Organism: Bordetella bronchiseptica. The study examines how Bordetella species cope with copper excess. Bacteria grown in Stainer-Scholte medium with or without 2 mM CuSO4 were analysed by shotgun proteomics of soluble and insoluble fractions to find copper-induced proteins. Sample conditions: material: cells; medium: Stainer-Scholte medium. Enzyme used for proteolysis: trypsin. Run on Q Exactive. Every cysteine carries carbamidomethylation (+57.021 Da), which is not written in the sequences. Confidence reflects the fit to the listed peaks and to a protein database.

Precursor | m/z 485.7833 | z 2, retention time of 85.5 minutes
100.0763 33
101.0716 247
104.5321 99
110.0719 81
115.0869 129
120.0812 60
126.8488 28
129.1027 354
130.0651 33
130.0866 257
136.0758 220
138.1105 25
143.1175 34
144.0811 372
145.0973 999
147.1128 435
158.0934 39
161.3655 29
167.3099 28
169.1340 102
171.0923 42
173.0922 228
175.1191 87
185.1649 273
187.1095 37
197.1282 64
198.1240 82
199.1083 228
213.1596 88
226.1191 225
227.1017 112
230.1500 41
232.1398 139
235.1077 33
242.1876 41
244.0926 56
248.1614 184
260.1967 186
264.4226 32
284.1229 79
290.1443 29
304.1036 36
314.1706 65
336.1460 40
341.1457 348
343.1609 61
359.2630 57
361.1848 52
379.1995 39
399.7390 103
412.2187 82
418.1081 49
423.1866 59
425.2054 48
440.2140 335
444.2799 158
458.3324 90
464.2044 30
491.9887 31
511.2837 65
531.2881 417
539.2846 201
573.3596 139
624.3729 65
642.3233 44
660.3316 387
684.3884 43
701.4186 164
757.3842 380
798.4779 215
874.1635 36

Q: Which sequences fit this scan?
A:
  TAPQDVVLK | 0.99

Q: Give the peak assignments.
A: {"101.0716": "Imm-Q", "129.1027": "y1-H2O", "130.0866": "y1-NH3", "145.0973": "a2", "147.1128": "y1", "173.0922": "b2", "242.1876": "y2-H2O", "260.1967": "y2", "314.1706": "internal DVV", "341.1457": "internal PQD", "343.1609": "internal QDV", "359.2630": "y3", "399.7390": "y7++", "440.2140": "internal PQDV", "458.3324": "y4", "539.2846": "internal PQDVV", "573.3596": "y5", "684.3884": "y6-NH3", "701.4186": "y6", "798.4779": "y7"}
Looks chimeric with: LVPEGIEGR (2+, m/z 485.27): y1 175.1191, b2 213.1596, y2 232.1398, y3 361.1848, y5 531.2881, y6 660.3316, y7 757.3842